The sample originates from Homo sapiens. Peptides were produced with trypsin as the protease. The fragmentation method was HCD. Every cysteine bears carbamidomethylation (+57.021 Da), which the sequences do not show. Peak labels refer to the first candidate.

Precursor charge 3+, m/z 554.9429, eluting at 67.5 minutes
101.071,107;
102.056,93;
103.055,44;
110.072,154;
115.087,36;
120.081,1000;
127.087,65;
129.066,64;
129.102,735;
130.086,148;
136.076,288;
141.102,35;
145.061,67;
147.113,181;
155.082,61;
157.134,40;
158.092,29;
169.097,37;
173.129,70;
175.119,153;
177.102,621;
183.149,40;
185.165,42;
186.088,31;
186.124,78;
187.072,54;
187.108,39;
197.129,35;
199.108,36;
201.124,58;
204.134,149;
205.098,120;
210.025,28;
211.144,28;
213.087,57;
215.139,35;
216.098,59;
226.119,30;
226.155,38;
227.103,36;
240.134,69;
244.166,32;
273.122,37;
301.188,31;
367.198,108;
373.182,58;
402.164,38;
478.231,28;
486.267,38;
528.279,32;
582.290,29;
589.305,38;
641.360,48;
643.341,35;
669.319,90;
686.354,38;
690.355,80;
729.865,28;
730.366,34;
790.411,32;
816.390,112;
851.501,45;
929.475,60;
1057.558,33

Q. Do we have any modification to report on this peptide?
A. No, there is none to report.

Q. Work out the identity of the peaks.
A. 147.113: y1 +K | 204.134: y2 +G | 367.198: y3 +Y | 582.290: y5 +SQ | 669.319: y6 +S | 816.390: y7 +F | 929.475: y8 +L | 1057.558: y9 +K | 686.354: y13^2 | 729.865: y14^2 +S | 205.098: b2 +GF | 129.102: y1-H2O | 130.086: y1-NH3 | 186.124: y2-H2O | 187.108: y2-NH3 | 478.231: y4-NH3 | 177.102: a2 | 129.066: int. GA | 145.061: int. SG | 186.088: int. GAG | 187.072: int. GE | 216.098: int. SQ | 273.122: int. SGAG | 101.071: Imm-Q | 102.056: Imm-E | 120.081: Imm-F | 136.076: Imm-Y | 730.366: y14^2 13C

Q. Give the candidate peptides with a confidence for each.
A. GFSGAGEKLFSSQYGK
ID confidence: near certain

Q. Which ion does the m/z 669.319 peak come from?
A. m/z 669.319 is identified as y6, representing the last 6 residues (SSQYGK), charge 1+.

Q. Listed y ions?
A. y1, y2, y3, y5, y6, y7, y8, y9, y13 and y14.

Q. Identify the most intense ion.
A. At m/z 120.081 the ion is Imm-F, which denotes the immonium ion of phenylalanine.